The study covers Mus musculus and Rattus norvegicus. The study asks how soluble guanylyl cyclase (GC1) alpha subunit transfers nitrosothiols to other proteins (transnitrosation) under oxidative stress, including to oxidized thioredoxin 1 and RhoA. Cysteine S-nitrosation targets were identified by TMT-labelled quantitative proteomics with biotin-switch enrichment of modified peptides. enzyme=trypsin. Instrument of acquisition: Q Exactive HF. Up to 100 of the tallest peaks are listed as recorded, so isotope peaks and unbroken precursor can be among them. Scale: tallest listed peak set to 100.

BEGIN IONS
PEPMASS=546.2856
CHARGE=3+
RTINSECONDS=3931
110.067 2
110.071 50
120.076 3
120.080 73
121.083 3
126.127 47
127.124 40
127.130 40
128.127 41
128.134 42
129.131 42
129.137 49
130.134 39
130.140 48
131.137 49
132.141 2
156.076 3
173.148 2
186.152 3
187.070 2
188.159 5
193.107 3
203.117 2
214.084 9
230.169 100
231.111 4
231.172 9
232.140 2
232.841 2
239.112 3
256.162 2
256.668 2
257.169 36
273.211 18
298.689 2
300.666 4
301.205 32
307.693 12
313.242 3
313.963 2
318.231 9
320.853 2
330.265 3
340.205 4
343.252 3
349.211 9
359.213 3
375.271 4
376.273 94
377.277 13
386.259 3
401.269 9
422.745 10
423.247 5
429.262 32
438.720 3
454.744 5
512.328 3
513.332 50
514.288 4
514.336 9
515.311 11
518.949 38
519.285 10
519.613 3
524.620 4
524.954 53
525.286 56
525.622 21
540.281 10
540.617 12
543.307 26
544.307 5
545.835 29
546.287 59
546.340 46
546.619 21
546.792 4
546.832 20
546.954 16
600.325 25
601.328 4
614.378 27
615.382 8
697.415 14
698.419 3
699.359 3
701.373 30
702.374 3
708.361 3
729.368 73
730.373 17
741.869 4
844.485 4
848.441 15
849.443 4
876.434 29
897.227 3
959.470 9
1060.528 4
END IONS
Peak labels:
- y1 +K(+229.16), 376.273
- y2 +H, 513.332
- y2^2+, 257.169
- y3 +T, 614.378
- y3^2+, 307.693
- y5^2+ +FM(+15.99), 454.744
- b1 +(+229.16)-A, 301.205
- b2 +Q, 429.262
- b3 +N, 543.307
- b4 +G, 600.325
- b5 +E, 729.368
- b6 +F, 876.434
- y3-H2O^2+, 298.689
- y4-CH4SO, 697.415
- y5-CH4SO, 844.485
- y5-CH4SO^2+, 422.745
- b7-CH4SO, 959.470
- a1, 273.211
- a2, 401.269
- a3, 515.311
- a5, 701.373
- a6, 848.441
- prec-CH4SO^3+, 524.954
- prec-H2O^3+, 540.281
- prec^3+, 546.287
- internal GE, 187.070
- internal TH, 239.112
- imm. H, 110.071
- imm. F, 120.080
- tag ion, 230.169
- reporter ion, 126.127
- reporter ion, 127.124
- reporter ion, 127.130
- reporter ion, 128.127
- reporter ion, 128.134
- reporter ion, 129.131
- reporter ion, 129.137
- reporter ion, 130.134
- reporter ion, 130.140
- reporter ion, 131.137
- imm. F iso1, 121.083
- reporter ion iso1, 132.141
- tag ion iso1, 231.172
- y1 iso1, 377.277
- y5-CH4SO^2+ iso1, 423.247
- y2 iso1, 514.336
- prec-CH4SO^3+ iso1, 525.286
- prec-CH4SO^3+ iso2, 525.622
- prec-H2O^3+ iso1, 540.617
- b3 iso1, 544.307
- prec^3+ iso1, 546.619
- prec^3+ iso2, 546.954
- b4 iso1, 601.328
- y3 iso1, 615.382
- y4-CH4SO iso1, 698.419
- a5 iso1, 702.374
- b5 iso1, 730.373
- a6 iso1, 849.443
Likeliest peptide: (+229.16)-AQNGEFM(+15.99)THK(+229.16) (confidence 99%)
Mods: a TMT 6/10/11-plex tag on the N-terminus, oxidation on M7 and a TMT 6/10/11-plex tag on K10 | Chemical formula: C65[13C]8H115N17[15N]2O21S | Theoretical neutral mass: 1635.8445 Da | Precursor error: -5.8 ppm | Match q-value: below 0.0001 | Measured neutral mass: 1635.835 Da